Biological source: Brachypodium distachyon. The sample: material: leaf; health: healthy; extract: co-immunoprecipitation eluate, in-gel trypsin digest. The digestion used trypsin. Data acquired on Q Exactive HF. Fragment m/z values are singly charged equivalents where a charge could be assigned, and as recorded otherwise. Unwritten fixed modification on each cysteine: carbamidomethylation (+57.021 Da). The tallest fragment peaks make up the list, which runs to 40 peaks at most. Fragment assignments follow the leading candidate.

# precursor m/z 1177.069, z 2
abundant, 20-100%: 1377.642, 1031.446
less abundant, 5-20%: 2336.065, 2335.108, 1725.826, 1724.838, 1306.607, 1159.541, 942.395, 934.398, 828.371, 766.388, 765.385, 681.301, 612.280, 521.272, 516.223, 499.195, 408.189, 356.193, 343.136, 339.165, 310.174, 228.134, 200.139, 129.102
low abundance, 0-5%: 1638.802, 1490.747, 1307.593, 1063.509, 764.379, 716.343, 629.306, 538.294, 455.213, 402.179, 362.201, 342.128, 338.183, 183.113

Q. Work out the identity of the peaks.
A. y4 362.201, y9 934.398, y10 +P 1031.446, y11 +K 1159.541, y12 +F 1306.607, y13 +A 1377.642, y14 +I 1490.747, y16 +SF 1724.838, y19^2 +QCI 1063.509, b2 +QV 228.134, b3 +Q 356.193, b4 +C 516.223, b5 +I 629.306, b6 +S 716.343, b3-H2O 338.183, b3-NH3 339.165, b4-NH3 499.195, b5-NH3 612.280, a2 200.139, internal QCI 402.179

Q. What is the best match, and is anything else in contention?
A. QVQCISFIAFKPPGCEESGKA [high]

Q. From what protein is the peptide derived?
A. Ribulose bisphosphate carboxylase small subunit, chloroplastic (LOC100840557, I1IIT7), residues 155 to 175 (not unique: other genes encoding it, 3).

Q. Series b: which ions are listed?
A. b2, b3, b4, b5 and b6.

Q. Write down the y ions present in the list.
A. y4, y9, y10, y11, y12, y13, y14, y16 and y19.

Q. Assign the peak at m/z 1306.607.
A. The ion at m/z 1306.607 is y12, corresponding to the last 12 residues (FKPPGCEESGKA), charge 1+.